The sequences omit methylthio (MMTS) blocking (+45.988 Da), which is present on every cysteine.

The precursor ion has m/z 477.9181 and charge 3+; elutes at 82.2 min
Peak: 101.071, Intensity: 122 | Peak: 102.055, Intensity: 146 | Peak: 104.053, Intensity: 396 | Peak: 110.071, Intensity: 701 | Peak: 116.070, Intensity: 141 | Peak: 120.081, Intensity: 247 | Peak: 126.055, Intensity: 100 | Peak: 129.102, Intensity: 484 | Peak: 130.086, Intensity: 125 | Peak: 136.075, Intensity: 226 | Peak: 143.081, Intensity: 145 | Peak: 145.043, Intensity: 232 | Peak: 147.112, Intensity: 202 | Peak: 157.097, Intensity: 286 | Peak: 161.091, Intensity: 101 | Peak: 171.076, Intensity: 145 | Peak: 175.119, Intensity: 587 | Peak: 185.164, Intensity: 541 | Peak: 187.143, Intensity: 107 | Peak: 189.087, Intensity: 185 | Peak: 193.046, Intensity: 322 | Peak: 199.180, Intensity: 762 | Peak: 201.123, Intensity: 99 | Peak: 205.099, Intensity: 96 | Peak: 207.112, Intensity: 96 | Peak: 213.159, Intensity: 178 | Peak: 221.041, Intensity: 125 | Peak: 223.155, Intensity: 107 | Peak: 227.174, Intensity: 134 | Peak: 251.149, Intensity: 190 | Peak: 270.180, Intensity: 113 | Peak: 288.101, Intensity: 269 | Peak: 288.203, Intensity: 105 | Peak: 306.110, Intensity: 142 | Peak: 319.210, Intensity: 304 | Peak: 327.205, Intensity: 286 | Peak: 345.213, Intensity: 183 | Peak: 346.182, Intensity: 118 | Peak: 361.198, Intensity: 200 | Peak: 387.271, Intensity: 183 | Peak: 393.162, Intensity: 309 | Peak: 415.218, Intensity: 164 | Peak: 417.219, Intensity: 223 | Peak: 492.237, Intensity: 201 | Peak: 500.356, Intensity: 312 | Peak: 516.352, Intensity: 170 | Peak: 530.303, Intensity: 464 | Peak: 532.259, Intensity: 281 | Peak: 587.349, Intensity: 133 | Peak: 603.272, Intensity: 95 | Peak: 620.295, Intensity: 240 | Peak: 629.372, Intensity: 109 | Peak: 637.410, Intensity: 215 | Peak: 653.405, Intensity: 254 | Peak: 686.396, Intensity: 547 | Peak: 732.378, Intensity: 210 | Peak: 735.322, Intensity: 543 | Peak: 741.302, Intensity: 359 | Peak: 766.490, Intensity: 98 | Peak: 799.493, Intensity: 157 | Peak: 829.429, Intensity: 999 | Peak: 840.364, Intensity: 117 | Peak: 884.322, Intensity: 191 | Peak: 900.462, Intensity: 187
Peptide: IISSMAPSIYGHR
ID confidence: 99%
Calculated mass: 1430.7340 Da; Explained intensity: 32%; Bond coverage: 6 of 12; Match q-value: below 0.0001; Protein: DNA replication licensing factor MCM2 (MCM2, P29469); Location: 497-509; Organism: Saccharomyces cerevisiae; Neutral mass: 1430.732 Da; Residues the ladder does not order: S3-M5, S8-I9, Y10-H12
Peak identities: {"imm. M": 104.053, "imm. H": 110.071, "imm. Y": 136.075, "y1": 175.119, "a2": 199.180, "b2": 227.174, "internal-SSM-H2O": 288.101, "internal-SSM": 306.110, "y7^2+": 415.218, "y4": 532.259, "y6": 732.378, "y7": 829.429, "y8": 900.462}

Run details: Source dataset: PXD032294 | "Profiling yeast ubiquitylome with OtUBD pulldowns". Source organism: Saccharomyces cerevisiae. Experimental condition: material: whole cell lysate, affinity pulldown eluate; medium: YPD; time: mid-exponential phase. The proteins underwent trypsin digestion. The instrument was Q Exactive.